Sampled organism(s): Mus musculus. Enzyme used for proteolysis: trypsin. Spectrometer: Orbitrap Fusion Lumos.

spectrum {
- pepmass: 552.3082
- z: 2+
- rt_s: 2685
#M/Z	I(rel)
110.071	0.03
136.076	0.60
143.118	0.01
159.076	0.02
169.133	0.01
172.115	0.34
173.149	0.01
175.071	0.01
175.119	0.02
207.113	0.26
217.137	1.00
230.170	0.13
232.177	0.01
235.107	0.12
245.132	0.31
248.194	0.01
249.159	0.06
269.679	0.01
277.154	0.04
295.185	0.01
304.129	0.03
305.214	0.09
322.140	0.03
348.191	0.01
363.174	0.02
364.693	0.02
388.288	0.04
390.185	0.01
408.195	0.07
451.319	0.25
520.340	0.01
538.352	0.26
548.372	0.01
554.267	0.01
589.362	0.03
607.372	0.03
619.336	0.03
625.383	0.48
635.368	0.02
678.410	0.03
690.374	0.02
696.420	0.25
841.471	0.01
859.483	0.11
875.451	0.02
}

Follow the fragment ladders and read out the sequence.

Neutral precursor mass: 1102.602 Da, from m/z 552.3082 at charge 2+.

y ions read from the C-terminal end; the starting point is water plus a proton (19.018):
y1 451.319: +432.301 = K(+304.21)
y2 538.352: +87.033 = S
y3 625.383: +87.031 = S
y4 696.420: +71.037 = A
y5 859.483: +163.063 = Y
Whole peptide (MH+) minus the last y ion: 244.13 = perhaps F + P, or L/I + M (order unknown)

b series | from N-terminus | start H+ (1.007):
b2 245.132: +244.125 = perhaps F + P, or L/I + M (order unknown)
b3 408.195: +163.063 = Y

So far the sequence reads {244.125}YASSK(+304.21), with masses in place of the unread parts.

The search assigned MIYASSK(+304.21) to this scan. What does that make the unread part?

MI weighs 244.125, for the gap of 244.125.
Calculated mass 1102.602 Da; observed 1102.602 Da.

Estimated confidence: 0.99
Fragment assignments: 136.076 = immonium Y; 159.076 = AS internal; 175.071 = SS internal; 207.113 = YA-CO internal; 217.137 = a2; 235.107 = YA internal; 245.132 = b2; 249.159 = IY-CO internal; 277.154 = IY internal; 304.129 = YAS-H2O internal; 305.214 = cleaved tag; 322.140 = YAS internal; 348.191 = IYA internal; 390.185 = b3-H2O; 408.195 = b3; 451.319 = y1; 520.340 = y2-H2O; 538.352 = y2; 607.372 = y3-H2O; 625.383 = y3; 678.410 = y4-H2O; 696.420 = y4; 841.471 = y5-H2O; 859.483 = y5